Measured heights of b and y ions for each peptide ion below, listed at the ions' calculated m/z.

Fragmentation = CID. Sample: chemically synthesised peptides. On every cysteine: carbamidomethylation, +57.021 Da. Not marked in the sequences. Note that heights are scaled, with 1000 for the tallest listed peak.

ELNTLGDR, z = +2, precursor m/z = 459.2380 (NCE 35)
175.119 66 [y1]
230.629 2 [y4++]
243.134 52 [b2]
281.153 1 [y5++]
290.146 60 [y2]
338.175 39 [y6++]
347.167 1000 [y3]
357.177 18 [b3]
458.225 1 [b4]
460.251 7 [y4]
561.299 148 [y5]
571.309 63 [b5]
628.330 4 [b6]
675.342 174 [y6]
743.357 5 [b7]
788.426 1 [y7]

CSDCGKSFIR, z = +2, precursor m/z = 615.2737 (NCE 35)
175.119 67 [y1]
248.070 91 [b2]
288.203 135 [y2]
354.214 40 [y6++]
363.097 277 [b3]
434.229 831 [y7++]
435.271 287 [y3]
471.676 59 [b8++]
491.742 384 [y8++]
522.303 1000 [y4]
523.128 253 [b4]
528.218 101 [b9++]
535.258 405 [y9++]
580.149 341 [b5]
650.398 187 [y5]
707.420 462 [y6]
708.244 235 [b6]
795.276 75 [b7]
867.451 633 [y7]
942.344 58 [b8]
982.477 372 [y8]
1055.428 301 [b9]
1069.510 29 [y9]

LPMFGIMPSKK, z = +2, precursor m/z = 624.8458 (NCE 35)
211.144 30 [b2]
275.208 20 [y2]
342.185 31 [b3]
352.212 20 [y6++]
362.240 16 [y3]
380.723 5 [y7++]
454.257 29 [y8++]
459.293 187 [y4]
489.253 91 [b4]
519.777 180 [y9++]
546.274 79 [b5]
568.304 1000 [y10++]
590.333 161 [y5]
659.359 64 [b6]
703.417 80 [y6]
760.439 351 [y7]
790.399 127 [b7]
887.452 11 [b8]
907.507 274 [y8]
974.484 30 [b9]
1038.547 201 [y9]
1102.579 95 [b10]
1135.600 27 [y10]

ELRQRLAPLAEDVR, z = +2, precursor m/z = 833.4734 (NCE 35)
243.134 3 [b2]
274.187 745 [y2]
389.214 148 [y3]
399.235 67 [b3]
400.219 10 [y7++]
434.262 3 [b7++]
435.738 2 [y8++]
492.280 5 [y9++]
518.257 14 [y4]
527.294 35 [b4]
539.330 14 [b9++]
570.330 25 [y10++]
574.849 22 [b10++]
589.294 52 [y5]
634.359 71 [y11++]
639.370 97 [b11++]
683.395 56 [b5]
696.883 645 [b12++]
702.378 35 [y6]
712.410 58 [y12++]
746.418 547 [b13++]
768.952 1000 [y13++]
796.479 50 [b6]
799.431 117 [y7]
867.516 49 [b7]
870.468 97 [y8]
964.569 38 [b8]
983.552 133 [y9]
1077.653 17 [b9]
1139.653 37 [y10]
1148.690 76 [b10]
1267.712 36 [y11]
1277.732 266 [b11]
1392.759 810 [b12]
1423.813 1 [y12]
1491.828 80 [b13]
1536.897 1 [y13]

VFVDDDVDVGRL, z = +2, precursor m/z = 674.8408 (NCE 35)
247.144 312 [b2]
288.203 39 [y2]
345.224 367 [y3]
346.213 160 [b3]
387.211 2 [y7++]
444.293 224 [y4]
461.239 99 [b4]
502.238 12 [y9++]
551.772 317 [y10++]
559.320 600 [y5]
576.266 92 [b5]
609.293 1000 [b11++]
625.307 181 [y11++]
658.388 142 [y6]
691.293 119 [b6]
773.415 217 [y7]
790.362 208 [b7]
888.442 286 [y8]
905.389 190 [b8]
1003.469 759 [y9]
1004.457 549 [b9]
1061.479 36 [b10]
1102.537 919 [y10]
1217.580 8 [b11]
1249.606 22 [y11]

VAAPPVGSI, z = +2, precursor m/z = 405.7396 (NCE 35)
132.102 71 [y1]
171.113 140 [b2]
219.134 52 [y2]
242.150 433 [b3]
276.155 172 [y3]
339.203 81 [b4]
375.224 20 [y4]
436.255 18 [b5]
472.277 127 [y5]
535.324 317 [b6]
569.329 1000 [y6]
592.345 88 [b7]
640.366 43 [y7]
679.377 343 [b8]
711.404 3 [y8]

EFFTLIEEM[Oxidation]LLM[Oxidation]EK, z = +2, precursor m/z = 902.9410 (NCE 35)
276.155 92 [y2]
277.118 24 [b2]
423.191 810 [y3]
424.187 83 [b3]
463.222 7 [y7++]
525.234 34 [b4]
536.275 251 [y4]
584.285 6 [y9++]
638.318 182 [b5]
640.827 15 [y10++]
649.359 202 [y5]
691.351 24 [y11++]
751.403 209 [b6]
764.885 105 [y12++]
796.394 230 [y6]
838.420 12 [y13++]
880.445 141 [b7]
925.437 329 [y7]
1009.488 81 [b8]
1054.479 1000 [y8]
1156.523 155 [b9]
1167.564 871 [y9]
1269.607 377 [b10]
1280.648 162 [y10]
1381.695 146 [y11]
1382.691 897 [b11]
1528.764 28 [y12]
1529.727 377 [b12]
1658.769 134 [b13]
1675.832 2 [y13]

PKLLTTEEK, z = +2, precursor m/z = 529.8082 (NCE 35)
226.155 221 [b2]
276.155 123 [y2]
277.189 10 [b5++]
304.150 2 [y5++]
339.239 159 [b3]
392.234 3 [b7++]
405.198 10 [y3]
452.323 109 [b4]
456.755 10 [b8++]
481.282 223 [y8++]
506.246 72 [y4]
553.371 39 [b5]
607.293 227 [y5]
654.419 21 [b6]
720.377 362 [y6]
783.461 257 [b7]
833.461 1000 [y7]
912.504 103 [b8]
961.556 54 [y8]

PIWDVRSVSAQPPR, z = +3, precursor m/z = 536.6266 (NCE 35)
175.119 4 [y1]
185.116 2 [y3++]
211.144 56 [b2]
249.145 2 [y4++]
272.172 3 [y2]
284.664 2 [y5++]
369.224 40 [y3]
377.714 1 [y7++]
384.214 11 [b6++]
397.223 12 [b3]
421.230 1 [y8++]
427.730 8 [b7++]
477.264 20 [b8++]
497.283 16 [y4]
499.281 17 [y9++]
512.250 152 [b4]
520.780 14 [b9++]
548.815 349 [y10++]
556.298 5 [b10++]
568.320 13 [y5]
606.328 77 [y11++]
611.319 5 [b5]
620.328 31 [b11++]
655.352 50 [y6]
699.368 1000 [y12++]
717.380 1 [b13++]
754.421 3 [y7]
755.910 116 [y13++]
767.420 2 [b6]
841.453 9 [y8]
854.452 4 [b7]
953.520 6 [b8]
1040.552 2 [b9]
1111.589 2 [b10]
1239.648 1 [b11]